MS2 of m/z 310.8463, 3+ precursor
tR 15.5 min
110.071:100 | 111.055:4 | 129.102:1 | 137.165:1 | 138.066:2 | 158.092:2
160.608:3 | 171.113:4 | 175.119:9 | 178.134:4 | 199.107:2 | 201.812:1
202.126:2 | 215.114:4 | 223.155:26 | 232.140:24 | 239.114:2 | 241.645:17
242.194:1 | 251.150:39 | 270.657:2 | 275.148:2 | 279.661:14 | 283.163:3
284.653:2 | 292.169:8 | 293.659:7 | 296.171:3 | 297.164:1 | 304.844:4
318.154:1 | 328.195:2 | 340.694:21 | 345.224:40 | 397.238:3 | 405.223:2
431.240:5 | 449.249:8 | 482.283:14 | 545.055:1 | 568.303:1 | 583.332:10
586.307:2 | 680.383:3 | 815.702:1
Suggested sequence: HLPTHIGR, probability 99%
Elemental formula: C41H67N15O10 | Error: -2.6 ppm | Share of listed intensity explained: 88% | Bond coverage: 7 of 7 | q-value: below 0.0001 | Neutral mass: 929.517 Da
Peaks accounted for: 110.071 (Imm-H); 158.092 (y1-NH3); 171.113 (int. IG); 175.119 (y1); 199.107 (int. PT); 215.114 (y2-NH3); 223.155 (a2); 232.140 (y2); 239.114 (int. TH); 241.645 (y4++); 251.150 (b2); 283.163 (y5-H2O++); 284.653 (b5-H2O++); 292.169 (y5++); 293.659 (b5++); 304.844 (precursor-H2O+++); 328.195 (y3-NH3); 340.694 (y6++); 345.224 (y3); 397.238 (y7++); 431.240 (b4-H2O); 449.249 (b4); 482.283 (y4); 568.303 (b5-H2O); 583.332 (y5); 586.307 (b5); 680.383 (y6)

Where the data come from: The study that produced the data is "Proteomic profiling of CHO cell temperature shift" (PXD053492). Sample from Cricetulus griseus. Sample conditions: strain: CHO-K1 (monoclonal antibody producing); material: cells; medium: SFM-II; treatment: 37 °C (no shift). The digest was prepared with trypsin. Fragmentation was carried out by HCD, with Orbitrap Eclipse as the instrument.